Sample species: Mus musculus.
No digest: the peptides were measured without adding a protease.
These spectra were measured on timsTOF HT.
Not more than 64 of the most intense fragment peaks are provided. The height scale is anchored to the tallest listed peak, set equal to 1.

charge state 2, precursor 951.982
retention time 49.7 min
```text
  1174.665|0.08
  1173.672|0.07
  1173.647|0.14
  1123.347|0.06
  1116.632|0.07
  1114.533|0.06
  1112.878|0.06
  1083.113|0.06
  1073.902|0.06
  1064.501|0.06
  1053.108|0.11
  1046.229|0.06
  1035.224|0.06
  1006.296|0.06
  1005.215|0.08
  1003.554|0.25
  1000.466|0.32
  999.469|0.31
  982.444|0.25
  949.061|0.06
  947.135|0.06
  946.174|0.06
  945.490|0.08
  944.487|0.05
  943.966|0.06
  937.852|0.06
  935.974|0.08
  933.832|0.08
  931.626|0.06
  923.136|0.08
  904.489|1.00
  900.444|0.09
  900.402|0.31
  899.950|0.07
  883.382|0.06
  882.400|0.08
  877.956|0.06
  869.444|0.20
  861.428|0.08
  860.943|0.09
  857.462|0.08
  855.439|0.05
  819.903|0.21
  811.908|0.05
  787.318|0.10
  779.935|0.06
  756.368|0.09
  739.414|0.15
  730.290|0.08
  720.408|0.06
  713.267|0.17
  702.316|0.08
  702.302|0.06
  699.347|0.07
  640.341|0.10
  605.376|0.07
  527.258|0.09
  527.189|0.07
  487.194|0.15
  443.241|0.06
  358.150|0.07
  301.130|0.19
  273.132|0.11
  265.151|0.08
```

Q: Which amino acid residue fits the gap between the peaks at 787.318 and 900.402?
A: The match is leucine or isoleucine (L/I): gap 113.084, residue mass 113.084.

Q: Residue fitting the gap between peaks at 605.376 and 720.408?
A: The gap is 115.032, which matches aspartate (D), residue mass 115.027.

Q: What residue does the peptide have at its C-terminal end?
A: Phenylalanine, written F.

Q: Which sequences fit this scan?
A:
#1 NWGEGWGLVPSDRALVF 99%

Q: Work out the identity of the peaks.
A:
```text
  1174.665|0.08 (?)
  1173.672|0.07 (y11)
  1173.647|0.14 (?)
  1123.347|0.06 (?)
  1116.632|0.07 (y10)
  1114.533|0.06 (?)
  1112.878|0.06 (?)
  1083.113|0.06 (?)
  1073.902|0.06 (?)
  1064.501|0.06 (?)
  1053.108|0.11 (?)
  1046.229|0.06 (?)
  1035.224|0.06 (?)
  1006.296|0.06 (?)
  1005.215|0.08 (?)
  1003.554|0.25 (y9)
  1000.466|0.32 (b9 iso1)
  999.469|0.31 (b9)
  982.444|0.25 (b9-17)
  949.061|0.06 (?)
  947.135|0.06 (?)
  946.174|0.06 (?)
  945.490|0.08 (?)
  944.487|0.05 (?)
  943.966|0.06 (?)
  937.852|0.06 (?)
  935.974|0.08 (?)
  933.832|0.08 (?)
  931.626|0.06 (?)
  923.136|0.08 (?)
  904.489|1.00 (y8)
  900.444|0.09 (?)
  900.402|0.31 (b8)
  899.950|0.07 (?)
  883.382|0.06 (b8-17)
  882.400|0.08 (b8-18)
  877.956|0.06 (?)
  869.444|0.20 (b16^2+)
  861.428|0.08 (?)
  860.943|0.09 (b16-17^2+)
  857.462|0.08 (?)
  855.439|0.05 (?)
  819.903|0.21 (b15^2+)
  811.908|0.05 (?)
  787.318|0.10 (b7)
  779.935|0.06 (?)
  756.368|0.09 (?)
  739.414|0.15 (?)
  730.290|0.08 (b6)
  720.408|0.06 (y6)
  713.267|0.17 (b6-17)
  702.316|0.08 (?)
  702.302|0.06 (a6)
  699.347|0.07 (?)
  640.341|0.10 (int. PSDRAL)
  605.376|0.07 (y5)
  527.258|0.09 (int. PSDRA)
  527.189|0.07 (b5-17)
  487.194|0.15 (b4)
  443.241|0.06 (?)
  358.150|0.07 (b3)
  301.130|0.19 (b2)
  273.132|0.11 (a2)
  265.151|0.08 (y2)
```

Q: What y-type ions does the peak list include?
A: y2, y5, y6, y8, y9, y10 and y11.